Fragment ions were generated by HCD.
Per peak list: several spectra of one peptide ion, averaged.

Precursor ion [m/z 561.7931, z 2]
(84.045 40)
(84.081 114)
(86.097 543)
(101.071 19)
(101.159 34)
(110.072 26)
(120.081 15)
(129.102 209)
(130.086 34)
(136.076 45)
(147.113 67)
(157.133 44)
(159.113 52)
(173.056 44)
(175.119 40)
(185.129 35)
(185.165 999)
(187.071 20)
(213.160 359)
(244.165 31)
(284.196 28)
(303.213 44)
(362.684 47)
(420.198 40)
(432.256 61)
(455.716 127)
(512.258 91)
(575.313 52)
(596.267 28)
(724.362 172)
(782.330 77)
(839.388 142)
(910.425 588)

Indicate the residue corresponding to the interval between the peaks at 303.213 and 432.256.
The separation is 129.043, consistent with glutamate (E) at residue mass 129.043.

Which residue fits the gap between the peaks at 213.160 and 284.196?
The residue mass of alanine (A) is 71.037, which matches the gap of 71.036.

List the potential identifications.
1) VIADYEERK (prob. 99%)

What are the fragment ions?
185.165 -> a2; 910.425 -> y7; 86.097 -> imm. L/I; 213.160 -> b2; 129.102 -> y1-H2O; 724.362 -> y5; 839.388 -> y6; 455.716 -> y7^2; 84.081 -> imm. K-NH3; 512.258 -> y8^2; 147.113 -> y1; 432.256 -> y3; 362.684 -> y5^2; 136.076 -> imm. Y; 303.213 -> y2; 157.133 -> internal IA-CO; 84.045 -> imm. E-H2O; 420.198 -> y6^2; 185.129 -> internal IA; 130.086 -> y1-NH3; 284.196 -> b3; 187.071 -> internal AD